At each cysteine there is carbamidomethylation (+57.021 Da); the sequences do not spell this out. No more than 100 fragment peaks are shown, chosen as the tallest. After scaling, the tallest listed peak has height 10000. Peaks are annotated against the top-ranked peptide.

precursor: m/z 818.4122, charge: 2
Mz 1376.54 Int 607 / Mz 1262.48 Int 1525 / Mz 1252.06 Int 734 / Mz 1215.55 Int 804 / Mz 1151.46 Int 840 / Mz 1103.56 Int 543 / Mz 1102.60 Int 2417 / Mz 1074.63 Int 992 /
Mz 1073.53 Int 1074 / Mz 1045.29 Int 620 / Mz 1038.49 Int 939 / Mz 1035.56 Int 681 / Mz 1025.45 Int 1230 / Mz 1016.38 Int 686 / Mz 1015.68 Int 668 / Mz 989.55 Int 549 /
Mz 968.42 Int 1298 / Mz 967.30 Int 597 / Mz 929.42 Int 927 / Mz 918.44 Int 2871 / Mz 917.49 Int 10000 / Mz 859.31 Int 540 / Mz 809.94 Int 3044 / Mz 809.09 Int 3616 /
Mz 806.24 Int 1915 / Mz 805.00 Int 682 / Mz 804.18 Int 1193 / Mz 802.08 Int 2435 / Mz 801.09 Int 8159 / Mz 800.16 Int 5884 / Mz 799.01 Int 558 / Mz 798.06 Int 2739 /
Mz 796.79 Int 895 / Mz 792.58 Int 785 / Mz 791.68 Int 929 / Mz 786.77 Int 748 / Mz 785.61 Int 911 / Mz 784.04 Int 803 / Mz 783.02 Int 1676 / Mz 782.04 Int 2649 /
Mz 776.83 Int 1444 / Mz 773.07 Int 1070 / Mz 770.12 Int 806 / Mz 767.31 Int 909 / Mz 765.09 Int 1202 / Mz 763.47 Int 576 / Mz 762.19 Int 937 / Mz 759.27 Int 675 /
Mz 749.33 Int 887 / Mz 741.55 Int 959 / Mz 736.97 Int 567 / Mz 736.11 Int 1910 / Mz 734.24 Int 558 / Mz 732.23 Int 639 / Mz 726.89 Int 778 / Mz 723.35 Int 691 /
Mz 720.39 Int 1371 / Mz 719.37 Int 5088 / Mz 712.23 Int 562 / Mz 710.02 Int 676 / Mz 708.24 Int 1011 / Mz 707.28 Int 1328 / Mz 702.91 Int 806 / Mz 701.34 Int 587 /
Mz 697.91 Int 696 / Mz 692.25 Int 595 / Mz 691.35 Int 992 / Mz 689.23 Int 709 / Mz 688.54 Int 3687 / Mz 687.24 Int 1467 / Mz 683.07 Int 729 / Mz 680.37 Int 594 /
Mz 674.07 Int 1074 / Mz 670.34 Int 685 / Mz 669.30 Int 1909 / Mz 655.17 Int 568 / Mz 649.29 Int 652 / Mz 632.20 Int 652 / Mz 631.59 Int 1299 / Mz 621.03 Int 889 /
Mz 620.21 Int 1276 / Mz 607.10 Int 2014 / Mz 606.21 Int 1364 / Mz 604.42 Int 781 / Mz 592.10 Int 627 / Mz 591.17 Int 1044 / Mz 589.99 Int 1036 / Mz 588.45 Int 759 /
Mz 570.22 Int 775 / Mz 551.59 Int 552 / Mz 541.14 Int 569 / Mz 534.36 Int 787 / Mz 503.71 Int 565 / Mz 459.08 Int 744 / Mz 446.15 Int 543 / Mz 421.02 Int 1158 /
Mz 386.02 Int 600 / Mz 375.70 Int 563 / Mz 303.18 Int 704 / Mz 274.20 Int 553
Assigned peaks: 303.18: y2 | 707.28: y6 | 917.49: y8 | 1102.60: y11 | 1262.48: y12 | 688.54: y13^2+ | 534.36: b4 | 591.17: b5 | 719.37: b7 | 929.42: b9 | 1103.56: b11 | 701.34: b7-18 | 691.35: a7 | 620.21: y5 or a6 | 809.09: precursor-18^2+ | 720.39: b7 isotope | 918.44: y8 isotope
Match: FILCGGAPLSSETQR, 99%
Modifications: only the fixed ones; Elemental formula: C70H114N20O23S; Calculated mass: 1634.8086 Da; Precursor error: +0.7 ppm; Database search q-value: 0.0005; Residues whose order the peaks leave open: F1-I2, G6-A7, P8-L9, E12-T13, Q14-R15

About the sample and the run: Proteins were proteolysed with trypsin. The method of fragmentation was CID. Fragment masses are of low resolution, good to about 0.5 m/z.